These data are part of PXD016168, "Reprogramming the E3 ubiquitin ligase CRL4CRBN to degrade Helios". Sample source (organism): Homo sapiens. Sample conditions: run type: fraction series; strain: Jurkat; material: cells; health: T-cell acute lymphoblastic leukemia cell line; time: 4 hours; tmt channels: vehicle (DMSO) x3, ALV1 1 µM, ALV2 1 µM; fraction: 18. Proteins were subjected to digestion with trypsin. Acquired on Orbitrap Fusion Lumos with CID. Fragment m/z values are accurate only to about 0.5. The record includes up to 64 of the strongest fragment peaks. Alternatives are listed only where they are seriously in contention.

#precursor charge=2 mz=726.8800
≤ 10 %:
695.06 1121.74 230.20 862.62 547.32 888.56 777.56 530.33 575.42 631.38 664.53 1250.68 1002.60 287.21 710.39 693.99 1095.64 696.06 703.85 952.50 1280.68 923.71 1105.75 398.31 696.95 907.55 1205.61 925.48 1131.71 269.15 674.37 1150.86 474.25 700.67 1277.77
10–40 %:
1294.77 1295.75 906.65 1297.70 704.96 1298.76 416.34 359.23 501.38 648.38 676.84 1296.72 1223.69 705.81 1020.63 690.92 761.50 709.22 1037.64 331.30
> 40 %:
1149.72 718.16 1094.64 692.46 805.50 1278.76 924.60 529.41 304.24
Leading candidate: [TMT6plex]-EGIYITNEER (0.99)
Chemical formula: C60[13C]4H102N15[15N]O22
Monoisotopic mass: 1451.7459 Da
Mass error: -0.3 ppm
Matched intensity: 70%
Bond coverage: 9 of 9
Species: Homo sapiens
Precursor neutral mass: 1451.745 Da
Residues the ladder does not order: none
Fragment annotation: 304.24 y2+, 547.32 y4+, 648.38 y5+, 761.50 y6+, 924.60 y7+, 1037.64 y8+, 1094.64 y9+, 359.23 b1+, 416.34 b2+, 529.41 b3+, 692.46 b4+, 805.50 b5+, 906.65 b6+, 1020.63 b7+, 1149.72 b8+, 1278.76 b9+, 287.21 y2-NH3+, 631.38 y5-NH3+, 398.31 b2-H2O+, 674.37 b4-H2O+, 888.56 b6-H2O+, 1002.60 b7-H2O+, 1131.71 b8-H2O+, 331.30 a1+, 501.38 a3+, 664.53 a4+, 777.56 a5+, 1121.74 a8+, 1250.68 a9+, 718.16 precursor-H2O++, 925.48 y7+ M+1, 1095.64 y9+ M+1, 1150.86 b8+ M+1